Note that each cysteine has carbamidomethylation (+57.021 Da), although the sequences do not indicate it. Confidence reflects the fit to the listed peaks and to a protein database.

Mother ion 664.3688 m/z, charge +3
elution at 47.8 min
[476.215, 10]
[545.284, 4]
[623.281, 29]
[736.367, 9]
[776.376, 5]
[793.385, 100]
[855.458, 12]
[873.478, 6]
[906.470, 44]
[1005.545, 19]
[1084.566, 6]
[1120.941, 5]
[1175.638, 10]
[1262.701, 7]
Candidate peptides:
* LSSVSALASGIVLGLFEDGR (0.90)
Modified residues: none | Chemical formula: C88H147N23O29 | Calculated monoisotopic mass: 1990.0735 Da | Backbone bonds with an ion: 9 of 19
Explained peaks:
- y4, 476.215
- b6, 545.284
- y5, 623.281
- y6, 736.367
- y7, 793.385
- b10-H2O, 855.458
- b10, 873.478
- y8, 906.470
- y9, 1005.545
- y11, 1175.638

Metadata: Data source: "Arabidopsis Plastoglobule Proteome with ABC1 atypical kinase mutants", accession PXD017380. The biological material was derived from Arabidopsis thaliana. Recorded for this sample: strain: Col-0; time: 2.5 weeks growth; medium: soil, 16 hour photoperiod. Peptides were produced with trypsin as the protease. Acquisition instrument: Q Exactive.